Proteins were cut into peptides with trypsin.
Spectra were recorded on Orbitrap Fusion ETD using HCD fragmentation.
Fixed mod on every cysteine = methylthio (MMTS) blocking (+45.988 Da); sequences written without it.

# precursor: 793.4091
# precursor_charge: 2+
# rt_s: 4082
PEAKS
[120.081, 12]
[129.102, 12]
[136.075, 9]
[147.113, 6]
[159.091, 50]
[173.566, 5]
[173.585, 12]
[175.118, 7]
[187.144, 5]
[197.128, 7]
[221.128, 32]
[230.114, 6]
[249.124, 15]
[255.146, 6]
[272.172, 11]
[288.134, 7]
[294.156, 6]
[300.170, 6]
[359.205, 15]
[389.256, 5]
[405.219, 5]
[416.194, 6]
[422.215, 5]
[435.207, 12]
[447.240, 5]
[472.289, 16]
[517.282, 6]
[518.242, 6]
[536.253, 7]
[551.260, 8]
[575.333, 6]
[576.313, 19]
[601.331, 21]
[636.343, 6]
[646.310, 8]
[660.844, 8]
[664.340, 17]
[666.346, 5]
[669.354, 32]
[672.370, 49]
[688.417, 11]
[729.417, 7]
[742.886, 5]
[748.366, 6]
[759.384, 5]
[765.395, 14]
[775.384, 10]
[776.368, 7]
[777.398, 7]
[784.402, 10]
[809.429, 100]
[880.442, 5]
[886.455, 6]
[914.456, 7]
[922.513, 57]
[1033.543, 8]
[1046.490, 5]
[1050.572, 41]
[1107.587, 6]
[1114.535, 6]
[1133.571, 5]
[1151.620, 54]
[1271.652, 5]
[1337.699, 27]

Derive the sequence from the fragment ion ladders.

Precursor m/z 793.4091, charge 2+, neutral mass 1584.804 Da.

The y series is read from the C-terminus and starts from water plus a proton (19.018):
y1 175.118: +156.100 = R
y2 272.172: +97.054 = P
y3 359.205: +87.033 = S
y4 472.289: +113.084 = L/I
y5 601.331: +129.042 = E
y6 672.370: +71.039 = A
y7 809.429: +137.059 = H
y8 922.513: +113.084 = L/I
y9 1050.572: +128.059 = Q
y10 1151.620: +101.048 = T
y11 1337.699: +186.079 = W
From the end of the y ladder to the whole peptide (MH+): 248.11 = tentatively F + T, order unknown

b-ion ladder, read starting at the N-terminus, from a single proton (1.007):
b2 249.124: +248.117 = tentatively F + T, order unknown
b3 435.207: +186.083 = W
b4 536.253: +101.046 = T
b6 777.398: +241.145 = tentatively L/I + Q, order unknown
b7 914.456: +137.058 = H
b9 1114.535: +200.079 = tentatively A + E, order unknown

Combined: {248.117}WTQLHAELSPR. These steps give only the mass of each gap. Mass does not tell L from I, so L stands for either.

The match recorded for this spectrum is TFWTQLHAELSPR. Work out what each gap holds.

248.117 = TF (calculated 248.116)
Calculated mass 1584.805 Da; observed 1584.804 Da.

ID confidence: confident
Fragment matches: y_1 = 175.118; y_2 = 272.172; y_3 = 359.205; y_4 = 472.289; y_5 = 601.331; y_6 = 672.370; y_7 = 809.429; y_7²⁺ = 405.219; y_8 = 922.513; y_9 = 1050.572; y_10 = 1151.620; y_10²⁺ = 576.313; y_11 = 1337.699; y_11²⁺ = 669.354; y_12²⁺ = 742.886; b_2 = 249.124; b_3 = 435.207; b_4 = 536.253; b_6 = 777.398; b_7 = 914.456; b_9 = 1114.535; y_2-NH3 = 255.146; y_9-NH3 = 1033.543; y_9-NH3²⁺ = 517.282; y_11-NH3²⁺ = 660.844; b_4-H2O = 518.242; b_6-H2O = 759.384; a_2 = 221.128; a_7 = 886.455; parent-H2O²⁺ = 784.402; internal-TQ = 230.114; internal-WT = 288.134; internal-WTQ = 416.194; Imm-F = 120.081; Imm-W = 159.091